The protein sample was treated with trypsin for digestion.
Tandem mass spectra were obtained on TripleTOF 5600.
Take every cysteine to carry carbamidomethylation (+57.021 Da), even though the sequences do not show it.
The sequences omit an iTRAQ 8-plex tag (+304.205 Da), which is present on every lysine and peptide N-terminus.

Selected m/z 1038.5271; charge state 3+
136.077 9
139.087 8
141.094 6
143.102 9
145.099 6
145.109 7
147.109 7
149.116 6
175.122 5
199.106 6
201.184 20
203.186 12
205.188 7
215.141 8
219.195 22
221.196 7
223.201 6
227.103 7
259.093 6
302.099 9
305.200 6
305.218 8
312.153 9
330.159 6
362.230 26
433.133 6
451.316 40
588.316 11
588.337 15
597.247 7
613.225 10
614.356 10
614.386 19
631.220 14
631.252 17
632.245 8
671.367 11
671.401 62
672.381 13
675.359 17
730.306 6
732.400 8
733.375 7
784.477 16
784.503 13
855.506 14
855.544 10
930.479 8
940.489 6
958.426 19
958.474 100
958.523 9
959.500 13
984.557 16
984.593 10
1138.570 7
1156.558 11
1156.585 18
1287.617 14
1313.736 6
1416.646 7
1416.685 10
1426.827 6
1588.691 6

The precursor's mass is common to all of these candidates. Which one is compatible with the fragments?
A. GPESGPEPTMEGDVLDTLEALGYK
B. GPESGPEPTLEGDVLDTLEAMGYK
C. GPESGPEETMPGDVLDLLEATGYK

Option A.

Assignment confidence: confident
Assigned peaks:
* 136.077 = imm. Y
* 199.106 = PT internal
* 227.103 = PE internal
* 302.099 = EGD internal
* 362.230 = b1
* 433.133 = MEGD internal
* 451.316 = y1
* 588.337 = b3
* 597.247 = PESGPE internal
* 614.386 = y2
* 671.401 = y3
* 675.359 = b4
* 784.477 = y4
* 930.479 = a7
* 958.474 = b7
* 984.557 = y6
* 1138.570 = b9-H2O
* 1156.585 = b9
* 1287.617 = b10
* 1313.736 = y9
* 1416.646 = b11
* 1426.827 = y10
* 1588.691 = b13